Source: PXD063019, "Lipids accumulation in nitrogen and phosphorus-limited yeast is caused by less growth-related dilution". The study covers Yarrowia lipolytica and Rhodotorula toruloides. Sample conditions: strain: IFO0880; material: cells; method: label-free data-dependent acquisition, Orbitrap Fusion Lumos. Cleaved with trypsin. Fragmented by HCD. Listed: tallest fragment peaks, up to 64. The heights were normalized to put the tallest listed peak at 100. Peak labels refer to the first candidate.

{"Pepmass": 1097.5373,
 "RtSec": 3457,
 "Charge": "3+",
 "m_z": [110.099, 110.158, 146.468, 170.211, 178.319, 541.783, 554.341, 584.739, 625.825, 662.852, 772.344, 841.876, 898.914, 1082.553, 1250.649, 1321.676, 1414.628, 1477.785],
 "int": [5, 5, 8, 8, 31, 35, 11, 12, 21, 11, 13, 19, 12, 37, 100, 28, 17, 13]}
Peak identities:
y10^2+ 541.783
y12^2+ 625.825
b16-H2O^2+ 841.876
b17-NH3^2+ 898.914
y10 1082.553
y12 1250.649
y13 1321.676
b12 1414.628
y15 1477.785
Best match: DRIEQEGPSSEWAGASIGVAPAPGTQQQQAPK
ID confidence: tentative
Other contenders: nothing close
Observed mass: 3289.590 Da